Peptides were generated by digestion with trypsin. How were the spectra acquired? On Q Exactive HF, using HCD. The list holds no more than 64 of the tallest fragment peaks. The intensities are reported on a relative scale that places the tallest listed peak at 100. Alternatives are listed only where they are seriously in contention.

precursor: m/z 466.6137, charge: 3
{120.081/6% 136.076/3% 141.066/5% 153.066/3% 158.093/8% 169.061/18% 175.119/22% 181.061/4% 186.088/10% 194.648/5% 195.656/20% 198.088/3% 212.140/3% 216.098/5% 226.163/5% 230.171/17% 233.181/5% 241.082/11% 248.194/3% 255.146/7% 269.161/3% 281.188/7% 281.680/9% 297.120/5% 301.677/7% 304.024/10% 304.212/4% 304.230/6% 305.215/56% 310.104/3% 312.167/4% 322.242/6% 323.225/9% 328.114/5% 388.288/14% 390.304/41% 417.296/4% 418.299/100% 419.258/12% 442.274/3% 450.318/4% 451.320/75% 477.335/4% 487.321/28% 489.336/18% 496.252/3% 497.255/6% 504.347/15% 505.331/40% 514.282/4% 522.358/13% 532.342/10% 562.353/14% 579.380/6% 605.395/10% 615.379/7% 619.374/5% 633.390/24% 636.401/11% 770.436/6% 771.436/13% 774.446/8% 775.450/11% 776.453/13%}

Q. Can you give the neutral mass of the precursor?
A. Evaluating 3 × (m/z − 1.00728) gives 1396.819 Da.

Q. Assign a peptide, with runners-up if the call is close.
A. [TMTpro]-ISQEGQK[TMTpro]
How sure: firm, 98%

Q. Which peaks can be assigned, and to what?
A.
158.093  int GQ-CO
186.088  int GQ
198.088  int SQ-H2O
216.098  int SQ
226.163  y1^2
281.680  y2-NH3^2
305.215  whole tag
390.304  a1
418.299  b1
451.320  y1
477.335  a2
487.321  b2-H2O
505.331  b2
562.353  y2-NH3
579.380  y2
605.395  a3
615.379  b3-H2O
619.374  y3-NH3
633.390  b3
636.401  y3

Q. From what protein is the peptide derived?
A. Trifunctional enzyme subunit alpha, mitochondrial (Hadha, Q64428), residues 119 to 125; number of other genes with the same peptide: 1.